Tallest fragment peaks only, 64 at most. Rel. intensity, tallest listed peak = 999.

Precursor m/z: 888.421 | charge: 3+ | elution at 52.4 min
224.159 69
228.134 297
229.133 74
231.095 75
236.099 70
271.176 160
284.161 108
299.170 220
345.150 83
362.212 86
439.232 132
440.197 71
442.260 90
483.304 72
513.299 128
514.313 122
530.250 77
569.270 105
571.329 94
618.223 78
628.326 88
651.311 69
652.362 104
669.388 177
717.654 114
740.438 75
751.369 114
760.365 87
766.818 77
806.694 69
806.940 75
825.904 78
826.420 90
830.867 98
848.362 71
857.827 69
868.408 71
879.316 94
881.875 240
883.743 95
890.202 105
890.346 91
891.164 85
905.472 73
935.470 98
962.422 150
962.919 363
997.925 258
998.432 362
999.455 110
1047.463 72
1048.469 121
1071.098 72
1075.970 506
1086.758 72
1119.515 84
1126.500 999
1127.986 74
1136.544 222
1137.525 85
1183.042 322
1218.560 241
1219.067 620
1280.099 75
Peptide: NIAITGVAYTSEC(cam)FPC(cam)KPGTYADK (strong)
PTMs: carbamidomethylation on C13 and carbamidomethylation on C16; Chemical formula: C117H179N29O38S2; Share of listed intensity explained: 54%; Backbone bonds with an ion: 9 of 23; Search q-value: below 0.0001; Protein's organism: Homo sapiens; Precursor neutral mass: 2662.241 Da
Ions assigned:
224.159 69 ?
228.134 297 b2
229.133 74 ?
231.095 75 ?
236.099 70 ?
271.176 160 a3
284.161 108 ?
299.170 220 b3
345.150 83 ?
362.212 86 ?
439.232 132 ?
440.197 71 ?
442.260 90 ?
483.304 72 ?
513.299 128 b5
514.313 122 ?
530.250 77 ?
569.270 105 ?
571.329 94 ?
618.223 78 ?
628.326 88 ?
651.311 69 ?
652.362 104 b7-NH3
669.388 177 b7
717.654 114 ?
740.438 75 b8
751.369 114 y7
760.365 87 ?
766.818 77 ?
806.694 69 ?
806.940 75 ?
825.904 78 ?
826.420 90 ?
830.867 98 ?
848.362 71 ?
857.827 69 ?
868.408 71 ?
879.316 94 ?
881.875 240 ?
883.743 95 ?
890.202 105 ?
890.346 91 ?
891.164 85 ?
905.472 73 ?
935.470 98 ?
962.422 150 y16++
962.919 363 ?
997.925 258 y17++
998.432 362 y17++ isotope
999.455 110 ?
1047.463 72 y18++
1048.469 121 ?
1071.098 72 ?
1075.970 506 y19++
1086.758 72 ?
1119.515 84 y10-NH3
1126.500 999 y20++
1127.986 74 ?
1136.544 222 y10
1137.525 85 ?
1183.042 322 y21++
1218.560 241 y22++
1219.067 620 y22++ isotope
1280.099 75 ?

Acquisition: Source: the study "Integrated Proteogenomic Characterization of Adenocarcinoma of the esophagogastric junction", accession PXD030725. The sample under study is from Homo sapiens. Sample conditions: material: esophagogastric junction tissue. Protein digestion was performed with trypsin. Source instrument: autoflex.